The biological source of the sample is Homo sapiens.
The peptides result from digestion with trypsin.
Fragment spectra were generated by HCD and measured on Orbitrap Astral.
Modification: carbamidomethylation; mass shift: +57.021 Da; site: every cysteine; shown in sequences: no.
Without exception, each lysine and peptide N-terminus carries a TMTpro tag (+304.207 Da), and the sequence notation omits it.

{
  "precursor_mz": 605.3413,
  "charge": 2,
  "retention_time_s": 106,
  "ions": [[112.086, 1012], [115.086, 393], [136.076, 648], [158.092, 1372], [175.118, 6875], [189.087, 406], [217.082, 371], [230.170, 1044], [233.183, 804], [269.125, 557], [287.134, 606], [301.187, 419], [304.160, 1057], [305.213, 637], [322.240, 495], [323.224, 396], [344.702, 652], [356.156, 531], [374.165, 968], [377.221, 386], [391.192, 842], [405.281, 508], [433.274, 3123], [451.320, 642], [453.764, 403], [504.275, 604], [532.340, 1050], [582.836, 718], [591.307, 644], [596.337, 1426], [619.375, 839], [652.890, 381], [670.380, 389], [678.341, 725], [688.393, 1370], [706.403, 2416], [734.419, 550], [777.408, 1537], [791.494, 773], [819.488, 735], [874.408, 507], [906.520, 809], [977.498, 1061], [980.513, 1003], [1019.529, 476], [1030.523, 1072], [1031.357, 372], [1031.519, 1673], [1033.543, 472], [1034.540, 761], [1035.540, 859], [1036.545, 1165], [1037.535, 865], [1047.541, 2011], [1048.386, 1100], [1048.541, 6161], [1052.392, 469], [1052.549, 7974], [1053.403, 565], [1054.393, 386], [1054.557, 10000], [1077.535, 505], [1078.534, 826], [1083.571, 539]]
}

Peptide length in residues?
8 amino acid residues.

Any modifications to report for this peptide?
The answer is no.

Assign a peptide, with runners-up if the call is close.
QVSSLSER 0.99

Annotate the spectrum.
imm R-NH3 = 112.086 | y1-NH3 = 158.092 | y1 = 175.118 | y2-NH3 = 287.134 | y2 = 304.160 | whole tag = 305.213 | y3-NH3 = 374.165 | y3 = 391.192 | a1 = 405.281 | b1 = 433.274 | y4 = 504.275 | b2 = 532.340 | y5 = 591.307 | precursor-H2O++ = 596.337 | b3 = 619.375 | y6 = 678.341 | b4-H2O = 688.393 | b4 = 706.403 | y7 = 777.408 | a5 = 791.494 | b5 = 819.488 | b6 = 906.520

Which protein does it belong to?
1-phosphatidylinositol 4,5-bisphosphate phosphodiesterase delta-3 (PLCD3, Q8N3E9), residues 554 to 561.